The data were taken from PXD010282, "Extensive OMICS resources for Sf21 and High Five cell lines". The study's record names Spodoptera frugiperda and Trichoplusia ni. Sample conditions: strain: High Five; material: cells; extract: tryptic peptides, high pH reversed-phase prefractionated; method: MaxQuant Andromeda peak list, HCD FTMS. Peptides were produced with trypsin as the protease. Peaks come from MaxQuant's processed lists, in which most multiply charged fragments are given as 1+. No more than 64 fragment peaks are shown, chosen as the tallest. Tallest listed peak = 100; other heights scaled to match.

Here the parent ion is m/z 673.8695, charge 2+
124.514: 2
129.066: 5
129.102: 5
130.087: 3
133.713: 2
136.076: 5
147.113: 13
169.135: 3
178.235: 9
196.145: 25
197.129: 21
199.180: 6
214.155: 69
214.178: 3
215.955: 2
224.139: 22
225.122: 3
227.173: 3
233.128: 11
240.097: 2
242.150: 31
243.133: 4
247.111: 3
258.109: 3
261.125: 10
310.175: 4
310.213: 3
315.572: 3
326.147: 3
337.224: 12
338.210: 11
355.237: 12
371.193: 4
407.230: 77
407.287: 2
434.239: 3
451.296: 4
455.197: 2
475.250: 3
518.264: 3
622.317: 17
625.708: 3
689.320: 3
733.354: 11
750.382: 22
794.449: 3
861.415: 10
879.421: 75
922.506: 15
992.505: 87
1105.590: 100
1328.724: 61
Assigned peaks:
147.113 y(1) +K
310.175 y(2) +Y
407.230 y(3) +P
622.317 y(5) +SQ
750.382 y(6) +Q
879.421 y(7) +E
992.505 y(8) +I
1105.590 y(9) +I
242.150 b(2) +QI
355.237 b(3) +I
129.102 y(1)-H2O
130.087 y(1)-NH3
518.264 y(4)-NH3
733.354 y(6)-NH3
861.415 y(7)-H2O
224.139 b(2)-H2O
225.122 b(2)-NH3
337.224 b(3)-H2O
338.210 b(3)-NH3
451.296 b(4)-NH3
922.506 b(8)-H2O
214.155 a(2)
233.128 int. PY-CO
240.097 int. EQ-H2O
243.133 int. IE
258.109 int. EQ
261.125 int. PY
371.193 int. IEQ
136.076 Imm-Y
Ranked matches: {"QIIIEQSQPYK": "firm"}
Mods: none
Theoretical neutral mass: 1345.7242 Da
Mass error: +0.2 ppm
Bond coverage: 8 of 10
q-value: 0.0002